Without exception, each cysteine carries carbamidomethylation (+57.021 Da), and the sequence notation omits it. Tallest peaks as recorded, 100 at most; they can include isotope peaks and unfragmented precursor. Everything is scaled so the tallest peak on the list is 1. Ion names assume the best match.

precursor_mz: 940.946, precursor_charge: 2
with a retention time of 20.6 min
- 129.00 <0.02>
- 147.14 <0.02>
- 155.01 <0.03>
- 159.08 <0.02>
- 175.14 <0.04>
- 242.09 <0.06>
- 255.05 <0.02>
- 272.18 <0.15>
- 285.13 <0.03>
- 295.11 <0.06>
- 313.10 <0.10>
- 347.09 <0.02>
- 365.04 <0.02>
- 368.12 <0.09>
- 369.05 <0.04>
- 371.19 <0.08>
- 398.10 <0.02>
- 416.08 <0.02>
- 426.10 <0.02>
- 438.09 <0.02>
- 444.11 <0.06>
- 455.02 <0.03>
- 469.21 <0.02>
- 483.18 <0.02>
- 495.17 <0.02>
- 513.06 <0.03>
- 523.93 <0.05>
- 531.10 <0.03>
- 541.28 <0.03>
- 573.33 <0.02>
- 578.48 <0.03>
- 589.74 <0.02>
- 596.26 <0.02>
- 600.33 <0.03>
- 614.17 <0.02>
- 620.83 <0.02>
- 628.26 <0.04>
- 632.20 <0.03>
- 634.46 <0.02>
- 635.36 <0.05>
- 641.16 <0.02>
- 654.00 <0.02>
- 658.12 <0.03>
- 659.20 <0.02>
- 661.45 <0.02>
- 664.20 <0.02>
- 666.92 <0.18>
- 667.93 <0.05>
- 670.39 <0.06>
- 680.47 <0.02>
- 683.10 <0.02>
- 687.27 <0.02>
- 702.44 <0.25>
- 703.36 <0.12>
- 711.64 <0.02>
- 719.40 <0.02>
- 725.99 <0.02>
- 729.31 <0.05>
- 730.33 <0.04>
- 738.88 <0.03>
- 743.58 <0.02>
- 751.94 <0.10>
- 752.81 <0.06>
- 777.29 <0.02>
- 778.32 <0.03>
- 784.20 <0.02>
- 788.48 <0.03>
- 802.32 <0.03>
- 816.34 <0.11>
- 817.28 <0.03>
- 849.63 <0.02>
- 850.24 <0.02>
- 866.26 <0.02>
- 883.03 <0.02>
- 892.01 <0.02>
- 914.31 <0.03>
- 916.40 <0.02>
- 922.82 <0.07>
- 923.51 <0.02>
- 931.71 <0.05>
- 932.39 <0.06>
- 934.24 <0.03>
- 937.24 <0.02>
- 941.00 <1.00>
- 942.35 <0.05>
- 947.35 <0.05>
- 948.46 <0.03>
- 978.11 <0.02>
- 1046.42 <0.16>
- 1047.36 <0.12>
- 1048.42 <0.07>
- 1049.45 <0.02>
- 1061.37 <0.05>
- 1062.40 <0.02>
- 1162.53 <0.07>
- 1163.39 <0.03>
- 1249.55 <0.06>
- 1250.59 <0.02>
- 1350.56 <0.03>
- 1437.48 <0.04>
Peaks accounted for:
175.14 → y1
272.18 → y2
371.19 → y3
541.28 → y5
628.26 → y6
729.31 → y7
816.34 → y8
947.35 → y9
1061.37 → y10
1162.53 → y11
1249.55 → y12
1350.56 → y13
155.01 → b2
242.09 → b3
313.10 → b4
444.11 → b5
531.10 → b6
632.20 → b7
934.24 → b10
255.05 → y2-NH3
666.92 → y13-H2O^2
295.11 → b4-H2O
426.10 → b5-H2O
614.17 → b7-H2O
802.32 → b9-H2O
916.40 → b10-H2O
285.13 → a4
416.08 → a5
817.28 → y8+i
948.46 → y9+i
1062.40 → y10+i
1163.39 → y11+i
1250.59 → y12+i
Sequences that fit: {"PGSAMSTSTNMSTSGLVPR": "99%"}
Modifications: none | Intensity explained: 31% | Cleavages seen: 16 of 18 | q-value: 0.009 | Neutral mass: 1879.877 Da | Residues the ladder does not order: P1-G2, G15-L16

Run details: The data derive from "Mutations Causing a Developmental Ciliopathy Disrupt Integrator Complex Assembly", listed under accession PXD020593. The study's record names Drosophila melanogaster and Homo sapiens. The sample: strain: S2. The proteins were cleaved with trypsin. MS/MS acquired on Orbitrap Fusion. The fragment scans are low resolution (about ±0.5 m/z).